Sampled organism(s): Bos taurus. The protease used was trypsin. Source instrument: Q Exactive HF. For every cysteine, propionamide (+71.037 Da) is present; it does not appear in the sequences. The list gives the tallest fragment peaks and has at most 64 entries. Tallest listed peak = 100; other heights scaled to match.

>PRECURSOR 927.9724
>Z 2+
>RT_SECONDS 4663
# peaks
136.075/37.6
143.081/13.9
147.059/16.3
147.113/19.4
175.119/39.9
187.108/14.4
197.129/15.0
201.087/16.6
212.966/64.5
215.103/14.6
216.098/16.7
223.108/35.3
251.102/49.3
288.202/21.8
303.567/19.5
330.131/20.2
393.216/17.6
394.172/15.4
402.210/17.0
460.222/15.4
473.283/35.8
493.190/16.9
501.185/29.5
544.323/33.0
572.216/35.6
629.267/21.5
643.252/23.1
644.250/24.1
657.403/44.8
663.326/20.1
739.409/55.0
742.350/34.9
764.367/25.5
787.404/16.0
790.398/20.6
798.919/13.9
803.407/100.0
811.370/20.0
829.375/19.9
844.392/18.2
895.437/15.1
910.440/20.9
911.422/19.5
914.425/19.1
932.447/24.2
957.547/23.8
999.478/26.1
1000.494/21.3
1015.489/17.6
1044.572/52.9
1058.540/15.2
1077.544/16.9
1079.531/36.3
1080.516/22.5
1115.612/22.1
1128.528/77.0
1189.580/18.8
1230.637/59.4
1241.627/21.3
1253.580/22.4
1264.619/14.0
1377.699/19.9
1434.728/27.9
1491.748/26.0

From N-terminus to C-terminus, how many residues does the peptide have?
18 residues long.

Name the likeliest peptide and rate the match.
SYLGGFDASSNVLAGQLR
ID confidence: 99%

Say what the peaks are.
175.119 = y1, 288.202 = y2, 473.283 = y4, 544.323 = y5, 657.403 = y6, 957.547 = y9, 1044.572 = y10, 1115.612 = y11, 1230.637 = y12, 1377.699 = y13, 1434.728 = y14, 1491.748 = y15, 251.102 = b2, 811.370 = b8, 460.222 = b5-H2O, 223.108 = a2, 136.075 = imm Y

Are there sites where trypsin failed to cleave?
Missed sites: 0.